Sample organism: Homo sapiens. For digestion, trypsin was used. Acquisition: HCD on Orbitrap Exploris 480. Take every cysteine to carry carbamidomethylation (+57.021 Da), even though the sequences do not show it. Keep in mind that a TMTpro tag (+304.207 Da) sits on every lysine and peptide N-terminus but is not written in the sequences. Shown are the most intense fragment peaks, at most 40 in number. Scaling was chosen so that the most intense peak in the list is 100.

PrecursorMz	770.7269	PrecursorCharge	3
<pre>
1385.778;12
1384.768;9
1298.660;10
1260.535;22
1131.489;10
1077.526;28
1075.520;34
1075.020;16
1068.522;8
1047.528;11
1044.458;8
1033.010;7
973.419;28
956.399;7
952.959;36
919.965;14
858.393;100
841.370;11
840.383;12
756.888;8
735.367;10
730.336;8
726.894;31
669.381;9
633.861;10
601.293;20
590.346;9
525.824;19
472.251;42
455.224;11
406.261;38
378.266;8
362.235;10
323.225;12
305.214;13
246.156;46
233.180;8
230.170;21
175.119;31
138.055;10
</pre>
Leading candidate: TPKDESAN(+0.98)QEEPEAR - 0.99
Monoisotopic mass: 2309.1632 Da | Error: -1.9 ppm | Share of listed intensity explained: 74% | Bonds covered: 11 of 14 | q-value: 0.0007 | From protein: Vasodilator-stimulated phosphoprotein (VASP, P50552) | Organism: Homo sapiens | Stretches of unproven order: P2-D4, P12-E13
Fragment ions: y1 = 175.119; y2 = 246.156; y4 = 472.251; y5 = 601.293; y6 = 730.336; y7 = 858.393; y8 = 973.419; y9 = 1044.458; y10 = 1131.489; y11 = 1260.535; y14^2 = 952.959; b1 = 406.261; b4^2 = 525.824; b5^2 = 590.346; b6^2 = 633.861; b7^2 = 669.381; b8^2 = 726.894; b11^2 = 919.965; b13^2 = 1033.010; b14^2 = 1068.522; y4-NH3 = 455.224; y7-H2O = 840.383; y7-NH3 = 841.370; y8-NH3 = 956.399; a1 = 378.266; intact tag = 305.214